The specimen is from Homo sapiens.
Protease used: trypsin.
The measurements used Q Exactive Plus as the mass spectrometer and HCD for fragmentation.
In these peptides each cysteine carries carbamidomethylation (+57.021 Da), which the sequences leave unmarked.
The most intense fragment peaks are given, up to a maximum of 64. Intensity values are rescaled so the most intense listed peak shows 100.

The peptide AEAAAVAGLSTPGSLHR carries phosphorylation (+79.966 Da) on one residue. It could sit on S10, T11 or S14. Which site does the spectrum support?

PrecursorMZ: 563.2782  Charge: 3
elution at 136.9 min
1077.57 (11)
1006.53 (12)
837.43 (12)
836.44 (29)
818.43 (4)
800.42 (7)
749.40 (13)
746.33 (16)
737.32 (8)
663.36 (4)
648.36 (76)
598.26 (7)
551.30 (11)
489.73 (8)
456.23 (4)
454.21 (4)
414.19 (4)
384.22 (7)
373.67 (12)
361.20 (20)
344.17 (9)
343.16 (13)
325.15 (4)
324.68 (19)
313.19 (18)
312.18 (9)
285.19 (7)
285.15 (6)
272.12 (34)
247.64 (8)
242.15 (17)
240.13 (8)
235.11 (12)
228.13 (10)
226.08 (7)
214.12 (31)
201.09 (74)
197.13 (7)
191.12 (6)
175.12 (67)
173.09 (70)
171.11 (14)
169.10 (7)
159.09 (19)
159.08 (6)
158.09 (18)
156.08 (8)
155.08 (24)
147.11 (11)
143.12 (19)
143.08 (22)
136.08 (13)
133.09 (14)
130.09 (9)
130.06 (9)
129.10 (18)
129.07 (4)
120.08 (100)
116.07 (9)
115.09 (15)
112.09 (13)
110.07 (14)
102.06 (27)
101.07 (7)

The modification is located at S14, i.e. AEAAAVAGLSTPGS(ph)LHR. With the modification on S14 there is a fit to y6^2 at 373.67 and y6 at 746.33; with it on T11 there is not. ion(s): y6^2 at 373.67 and y6 at 746.33 | fits: S14 | does not fit: S10.

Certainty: very high
Interpreted peaks:
101.07	internal AG-CO
102.06	Imm-E
110.07	Imm-H
112.09	Imm-R-NH3
115.09	internal AA-CO
129.07	internal AG
143.08	internal AA
143.12	internal AV-CO
155.08	internal PG
158.09	y1-NH3
171.11	internal AV
173.09	a2
175.12	y1
201.09	b2
214.12	internal AAA
228.13	internal VAG
242.15	internal AAV
247.64	y4-H3PO4^2
272.12	b3
312.18	y2
313.19	internal AAAV
324.68	y6-H3PO4^2
325.15	b4-H2O
343.16	b4
373.67	y6^2
414.19	b5
551.30	y5-H3PO4
648.36	y6-H3PO4
746.33	y6
749.40	y7-H3PO4
836.44	y8-H3PO4
1006.53	y10-H3PO4
1077.57	y11-H3PO4